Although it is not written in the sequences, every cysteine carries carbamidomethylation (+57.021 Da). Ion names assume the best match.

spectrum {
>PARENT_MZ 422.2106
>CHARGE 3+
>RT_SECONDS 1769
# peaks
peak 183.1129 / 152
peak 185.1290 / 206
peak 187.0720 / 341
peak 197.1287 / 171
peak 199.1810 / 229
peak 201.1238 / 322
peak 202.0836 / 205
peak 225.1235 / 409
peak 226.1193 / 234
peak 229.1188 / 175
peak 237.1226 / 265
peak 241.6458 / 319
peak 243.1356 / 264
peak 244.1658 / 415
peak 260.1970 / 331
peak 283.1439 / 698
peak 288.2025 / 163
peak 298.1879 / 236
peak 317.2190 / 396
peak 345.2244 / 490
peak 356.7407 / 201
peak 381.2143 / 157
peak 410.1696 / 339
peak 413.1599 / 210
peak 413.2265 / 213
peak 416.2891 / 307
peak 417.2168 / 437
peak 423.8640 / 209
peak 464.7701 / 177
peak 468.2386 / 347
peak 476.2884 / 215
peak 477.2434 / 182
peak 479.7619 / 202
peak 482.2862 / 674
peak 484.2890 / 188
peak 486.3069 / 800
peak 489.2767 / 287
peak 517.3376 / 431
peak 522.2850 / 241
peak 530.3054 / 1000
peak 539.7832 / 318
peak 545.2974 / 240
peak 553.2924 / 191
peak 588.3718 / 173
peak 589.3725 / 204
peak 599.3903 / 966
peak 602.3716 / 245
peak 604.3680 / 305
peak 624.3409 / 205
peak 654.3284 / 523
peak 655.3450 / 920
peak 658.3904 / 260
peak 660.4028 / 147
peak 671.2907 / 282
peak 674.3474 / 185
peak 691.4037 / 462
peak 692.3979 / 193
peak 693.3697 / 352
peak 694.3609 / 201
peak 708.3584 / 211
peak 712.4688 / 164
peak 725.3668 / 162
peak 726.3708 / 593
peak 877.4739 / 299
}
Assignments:
* 260.1970 = y2 +LK
* 604.3680 = y5 +TDK
* 691.4037 = y6 +S
* 877.4739 = y7 +W
* 539.7832 = y9(2+) +SN
* 187.0720 = b2 +DA
Rank 1: DASNWSTDKLK [very likely, 90%]
Elemental formula: C54H85N15O20
Calculated mass: 1263.6095 Da
Precursor mass error: +0.3 ppm
Share of listed intensity explained: 10%
From protein: Activator of 90 kDa heat shock protein ATPase homolog 1 (AHSA1, O95433)
Precursor neutral mass: 1263.610 Da
Order taken from the database: D1-A2, S3-N4, T7-K9, L10-K11

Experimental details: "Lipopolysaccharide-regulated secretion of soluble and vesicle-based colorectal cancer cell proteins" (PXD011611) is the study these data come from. The sample comes from Homo sapiens. Experimental condition: health: colorectal cancer. Enzyme used for proteolysis: trypsin. Instrument used: Q Exactive. Fragmentation used: HCD.